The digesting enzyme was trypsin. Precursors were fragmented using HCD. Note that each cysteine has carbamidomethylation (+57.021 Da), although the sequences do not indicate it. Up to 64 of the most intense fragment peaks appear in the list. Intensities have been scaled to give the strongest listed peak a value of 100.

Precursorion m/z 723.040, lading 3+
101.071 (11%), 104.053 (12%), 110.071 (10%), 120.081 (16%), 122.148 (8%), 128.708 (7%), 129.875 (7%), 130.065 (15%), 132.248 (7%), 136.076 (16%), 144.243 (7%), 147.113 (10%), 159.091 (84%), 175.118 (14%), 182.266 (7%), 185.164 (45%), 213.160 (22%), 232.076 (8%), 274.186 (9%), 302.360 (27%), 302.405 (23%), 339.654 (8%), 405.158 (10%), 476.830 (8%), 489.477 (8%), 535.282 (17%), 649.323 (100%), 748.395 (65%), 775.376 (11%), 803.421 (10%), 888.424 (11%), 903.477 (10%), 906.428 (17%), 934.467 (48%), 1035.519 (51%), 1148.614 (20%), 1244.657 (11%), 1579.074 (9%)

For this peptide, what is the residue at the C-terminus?
Arginine (R).

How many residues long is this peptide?
19 residues.

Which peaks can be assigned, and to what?
y1 +R at 175.118, y2 +V at 274.186, y5 +SSS at 535.282, y6 +N at 649.323, y7 +V at 748.395, y8 +W at 934.467, y9 +T at 1035.519, y10 +L at 1148.614, b2 +VL at 213.160, b7 at 775.376, b8 +M at 906.428, y11-NH3 at 1244.657, b8-H2O at 888.424, a2 at 185.164, internal-AC at 232.076, internal-CLM at 405.158, imm. M at 104.053, imm. W at 159.091

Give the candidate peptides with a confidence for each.
VLSMACLMLLTWVNSSSVR - high

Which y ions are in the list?
y1, y2, y5, y6, y7, y8, y9 and y10.

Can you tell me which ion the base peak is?
m/z 649.323 is assigned as y6, that is, the last 6 residues (NSSSVR), charge 1+.

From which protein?
Asc-type amino acid transporter 1 (Slc7a10, P63115, Mus musculus), residues 169 to 187 (shared; other genes: 1).

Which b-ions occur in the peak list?
b2, b7 and b8.